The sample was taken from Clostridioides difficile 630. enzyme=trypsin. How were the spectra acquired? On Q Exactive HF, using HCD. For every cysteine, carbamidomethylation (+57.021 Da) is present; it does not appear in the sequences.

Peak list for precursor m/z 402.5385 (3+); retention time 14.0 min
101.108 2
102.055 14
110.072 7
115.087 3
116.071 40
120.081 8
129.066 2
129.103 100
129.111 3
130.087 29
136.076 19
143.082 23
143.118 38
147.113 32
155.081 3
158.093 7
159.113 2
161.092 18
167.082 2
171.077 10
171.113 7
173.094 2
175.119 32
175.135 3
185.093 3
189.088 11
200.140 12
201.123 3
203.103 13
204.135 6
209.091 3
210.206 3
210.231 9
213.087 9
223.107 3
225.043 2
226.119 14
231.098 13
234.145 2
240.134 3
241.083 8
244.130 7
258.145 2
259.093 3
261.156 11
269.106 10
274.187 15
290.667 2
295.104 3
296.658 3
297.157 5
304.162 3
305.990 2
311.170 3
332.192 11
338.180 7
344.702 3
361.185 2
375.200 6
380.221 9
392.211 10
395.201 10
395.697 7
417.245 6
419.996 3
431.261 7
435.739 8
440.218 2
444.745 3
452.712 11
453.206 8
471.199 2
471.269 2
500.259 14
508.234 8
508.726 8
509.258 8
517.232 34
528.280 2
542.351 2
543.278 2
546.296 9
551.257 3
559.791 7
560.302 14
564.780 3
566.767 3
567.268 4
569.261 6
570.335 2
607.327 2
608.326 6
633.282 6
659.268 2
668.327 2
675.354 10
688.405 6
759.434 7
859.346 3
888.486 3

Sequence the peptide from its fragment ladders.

A neutral mass of 1204.594 Da follows from the precursor at m/z 402.5385 with charge 3+.

From a start of water plus a proton (19.018), the y ions read from the C-terminal end:
y1 147.113: +128.095 = K
y2 261.156: +114.043 = N
y3 332.192: +71.036 = A
y4 431.261: +99.069 = V
y5 560.302: +129.041 = E
y6 688.405: +128.103 = K
y7 759.434: +71.029 = A
y8 888.486: +129.052 = E
Between the last y ion and the whole peptide (MH+): 317.11 = possibly M + W (order not shown)

Combined: <gap 317.11>EAKEVANK. These steps give only the mass of each gap.

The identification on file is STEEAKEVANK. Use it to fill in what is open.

STE weighs 317.122, for the gap of 317.11.
Its calculated mass is 1204.594 Da, and the precursor gives 1204.594.

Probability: 0.99
Peak labels:
y1 147.11
y2 261.16
y3 332.19
y4 431.26
y5 560.30
y6 688.41
y6²⁺ 344.70
y7 759.43
y7²⁺ 380.22
y8 888.49
y8²⁺ 444.75
y9²⁺ 509.26
y10²⁺ 559.79
b2 189.09
y1-H2O 129.10
y1-NH3 130.09
y2-NH3 244.13
y5-NH3 543.28
y8-H2O²⁺ 435.74
y9-H2O²⁺ 500.26
b2-H2O 171.08
a2 161.09
imm K 101.11
imm E 102.06